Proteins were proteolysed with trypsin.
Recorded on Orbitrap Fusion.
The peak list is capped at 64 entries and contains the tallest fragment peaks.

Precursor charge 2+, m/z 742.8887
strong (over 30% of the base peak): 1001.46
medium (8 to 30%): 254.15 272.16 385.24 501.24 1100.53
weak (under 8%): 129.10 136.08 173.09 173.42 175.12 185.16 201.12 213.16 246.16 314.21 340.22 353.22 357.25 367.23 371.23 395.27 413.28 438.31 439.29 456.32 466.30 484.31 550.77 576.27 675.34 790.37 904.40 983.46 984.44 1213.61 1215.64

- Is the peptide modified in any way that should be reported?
  No, none.

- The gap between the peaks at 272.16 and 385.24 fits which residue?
  Between the peaks lies a gap of 113.08, matching leucine or isoleucine (L/I), for which the residue mass is 113.08.

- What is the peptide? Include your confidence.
  ATVLVPNDVSNEAR
Conf.: confident

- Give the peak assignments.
  173.09 is b2, 175.12 is y1, 185.16 is VL-CO internal, 201.12 is TV internal, 213.16 is VL internal, 246.16 is y2, 254.15 is b3-H2O, 272.16 is b3, 314.21 is TVL internal, 357.25 is a4, 367.23 is b4-H2O, 385.24 is b4, 413.28 is TVLV internal, 456.32 is a5, 466.30 is b5-H2O, 484.31 is b5, 501.24 is y9^2, 550.77 is y10^2, 576.27 is y5, 675.34 is y6, 790.37 is y7, 904.40 is y8, 983.46 is y9-H2O, 984.44 is y9-NH3, 1001.46 is y9, 1100.53 is y10, 1213.61 is y11

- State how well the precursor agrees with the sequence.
  Calculated m/z 742.8888 implies an error of -0.2 ppm.